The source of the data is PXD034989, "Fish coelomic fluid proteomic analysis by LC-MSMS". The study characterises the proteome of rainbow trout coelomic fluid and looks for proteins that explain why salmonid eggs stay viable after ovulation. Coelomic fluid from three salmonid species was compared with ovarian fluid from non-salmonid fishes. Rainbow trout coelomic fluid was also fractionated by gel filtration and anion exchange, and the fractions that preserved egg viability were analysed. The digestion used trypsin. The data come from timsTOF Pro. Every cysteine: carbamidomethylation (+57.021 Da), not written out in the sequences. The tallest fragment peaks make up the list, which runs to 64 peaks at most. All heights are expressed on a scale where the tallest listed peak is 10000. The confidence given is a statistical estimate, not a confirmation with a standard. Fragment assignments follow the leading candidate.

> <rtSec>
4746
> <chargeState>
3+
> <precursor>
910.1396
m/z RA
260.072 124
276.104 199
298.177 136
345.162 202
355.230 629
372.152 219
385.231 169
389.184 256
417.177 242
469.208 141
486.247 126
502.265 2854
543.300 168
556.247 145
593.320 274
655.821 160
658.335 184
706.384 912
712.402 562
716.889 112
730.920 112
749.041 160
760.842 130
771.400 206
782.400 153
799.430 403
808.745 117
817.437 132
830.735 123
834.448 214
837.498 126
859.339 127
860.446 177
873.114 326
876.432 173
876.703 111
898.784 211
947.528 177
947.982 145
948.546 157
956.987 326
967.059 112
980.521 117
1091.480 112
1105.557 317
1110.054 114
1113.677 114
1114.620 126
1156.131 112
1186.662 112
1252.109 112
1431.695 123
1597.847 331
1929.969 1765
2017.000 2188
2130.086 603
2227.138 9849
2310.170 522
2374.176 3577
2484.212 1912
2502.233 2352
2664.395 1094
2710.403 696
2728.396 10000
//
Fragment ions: {"internal PIS": 298.177, "b(3)": 355.230, "internal LQM[+15.9949]": 389.184, "b(4)": 502.265, "y(10)++": 593.320, "y(6)": 706.384, "b(6)": 712.402, "b(7)-NH3": 782.400, "b(7)": 799.430, "y(7)": 834.448, "y(8)": 947.528, "b(17)++": 947.982, "y(20)-NH3++": 1105.557, "y(17)": 1929.969, "y(18)": 2017.000, "y(19)": 2130.086, "y(20)": 2227.138, "y(21)-CH4SO": 2310.170, "y(21)": 2374.176, "y(22)-H2O": 2484.212, "y(22)": 2502.233, "precursor": 2728.396}
Best candidate: LLQM[+15.9949]PISPNAYADITHLQPGTLYR (90%)
Modified residues: oxidation on M4; Chemical formula: C123H194N32O36S; Calculated mass: 2727.4054 Da; Precursor mass error: -3.1 ppm; Measured neutral mass: 2727.397 Da